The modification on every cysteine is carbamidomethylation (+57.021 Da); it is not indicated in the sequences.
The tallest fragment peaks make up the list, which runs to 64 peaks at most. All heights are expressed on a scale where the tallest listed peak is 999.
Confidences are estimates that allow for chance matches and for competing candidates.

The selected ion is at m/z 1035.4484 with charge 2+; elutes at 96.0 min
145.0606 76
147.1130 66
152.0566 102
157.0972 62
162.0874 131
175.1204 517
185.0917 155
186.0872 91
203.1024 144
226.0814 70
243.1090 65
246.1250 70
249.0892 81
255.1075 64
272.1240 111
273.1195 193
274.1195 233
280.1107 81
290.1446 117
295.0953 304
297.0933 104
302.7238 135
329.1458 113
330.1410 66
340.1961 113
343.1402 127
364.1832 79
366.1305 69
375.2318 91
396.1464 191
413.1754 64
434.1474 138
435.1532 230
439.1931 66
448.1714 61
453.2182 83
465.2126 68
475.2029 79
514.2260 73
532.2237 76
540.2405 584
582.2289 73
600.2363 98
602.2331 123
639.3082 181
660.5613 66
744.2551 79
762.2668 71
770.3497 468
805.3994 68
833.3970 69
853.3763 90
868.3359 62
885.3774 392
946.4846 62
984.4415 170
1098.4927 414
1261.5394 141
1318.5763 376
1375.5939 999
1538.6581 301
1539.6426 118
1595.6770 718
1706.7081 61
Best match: TTSGQGYGGYNVDMVSYDR (prob. 99%)
Molecular formula: C87H128N24O33S
Calculated monoisotopic mass: 2068.8796 Da
Backbone bonds with an ion: 14 of 18
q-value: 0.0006
Protein match: Fibrinogen C-terminal domain-containing protein (CELE_Y43C5A.2, Q9XXE9)
Location: 412-430
Protein's organism: Caenorhabditis elegans
Matched peaks:
m/z 145.06: int(SG)
m/z 175.12: y(1)
m/z 185.09: b(2)-H2O
m/z 186.09: int(GQ)
m/z 203.10: b(2)
m/z 243.11: int(GQG)
m/z 272.12: b(3)-H2O
m/z 273.12: y(2)-NH3
m/z 290.14: y(2)
m/z 329.15: b(4)-H2O
m/z 330.14: int(SGQG)
m/z 366.13: int(SYD)
m/z 514.23: b(6)-H2O
m/z 540.24: y(4)
m/z 639.31: y(5)
m/z 770.35: y(6)
m/z 853.38: y(15)-H2O 2+
m/z 885.38: y(7)
m/z 984.44: y(8)
m/z 1098.49: y(9)
m/z 1261.54: y(10)
m/z 1318.58: y(11)
m/z 1375.59: y(12)
m/z 1538.66: y(13)
m/z 1595.68: y(14)
m/z 1706.71: y(15)-NH3

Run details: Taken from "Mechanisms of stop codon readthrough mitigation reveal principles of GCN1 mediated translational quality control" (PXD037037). The study covers Caenorhabditis elegans and Homo sapiens. Protease: trypsin. Spectra were recorded on Q Exactive HF using HCD fragmentation.